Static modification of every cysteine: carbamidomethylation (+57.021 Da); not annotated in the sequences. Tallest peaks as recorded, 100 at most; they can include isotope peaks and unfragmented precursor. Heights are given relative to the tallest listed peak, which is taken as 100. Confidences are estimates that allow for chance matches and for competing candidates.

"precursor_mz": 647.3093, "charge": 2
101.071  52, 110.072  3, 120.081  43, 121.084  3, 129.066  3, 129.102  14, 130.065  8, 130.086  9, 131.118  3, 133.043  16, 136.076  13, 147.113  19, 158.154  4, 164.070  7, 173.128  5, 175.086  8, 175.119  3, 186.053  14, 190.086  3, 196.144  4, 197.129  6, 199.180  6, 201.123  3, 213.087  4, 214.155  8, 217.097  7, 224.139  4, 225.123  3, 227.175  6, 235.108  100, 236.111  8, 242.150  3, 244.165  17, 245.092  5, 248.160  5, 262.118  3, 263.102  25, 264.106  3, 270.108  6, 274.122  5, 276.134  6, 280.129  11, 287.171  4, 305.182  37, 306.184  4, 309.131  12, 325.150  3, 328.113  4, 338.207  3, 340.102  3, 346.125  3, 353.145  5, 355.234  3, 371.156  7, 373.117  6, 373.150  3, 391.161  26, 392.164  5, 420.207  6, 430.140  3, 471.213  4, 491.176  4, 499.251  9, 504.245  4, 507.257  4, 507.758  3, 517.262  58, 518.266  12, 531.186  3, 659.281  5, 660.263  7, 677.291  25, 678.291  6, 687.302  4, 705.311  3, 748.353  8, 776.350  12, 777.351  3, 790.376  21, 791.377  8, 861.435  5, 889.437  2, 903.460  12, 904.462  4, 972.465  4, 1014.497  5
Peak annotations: imm Q (101.071); imm F (120.081); imm F iso1 (121.084); y1-H2O (129.102); y1-NH3 (130.086); imm C(cam) (133.043); y1 (147.113); int LL-CO (199.180); int PD (213.087); int QL-CO (214.155); int LL (227.175); a2 (235.108); a2 iso1 (236.111); int QL (242.150); b2-H2O (245.092); y2 (248.160); b2 (263.102); b2 iso1 (264.106); int PDG (270.108); int LC (274.122); int FQ (276.134); y3-H2O (287.171); y3 (305.182); y3 iso1 (306.184); int QLL (355.234); int PDGT (371.156); int CPD (373.117); b3-H2O (373.150); b3 (391.161); b3 iso1 (392.164); y4 (420.207); int CPDG (430.140); y5-H2O (499.251); b4 (504.245); y9-H2O++ (507.257); y9-H2O++ iso1 (507.758); y5 (517.262); y5 iso1 (518.266); y6-H2O (659.281); y6-NH3 (660.263); y6 (677.291); y6 iso1 (678.291); y7 (790.376); y7 iso1 (791.377); y8 (903.460); y8 iso1 (904.462); y9-NH3 (1014.497)
Potential peptides:
1) DFQLLCPDGTK - 99%
Modified residues: only the fixed ones | Molecular formula: C56H88N14O19S | Monoisotopic mass: 1292.6071 Da | Intensity explained: 75% | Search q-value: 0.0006 | Measured neutral mass: 1292.604 Da | Stretches of unproven order: D1-F2

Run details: Sample origin: Rattus norvegicus. Sample conditions: method: nanoLC-MS/MS, data-dependent acquisition, label-free. Proteins were proteolysed with trypsin.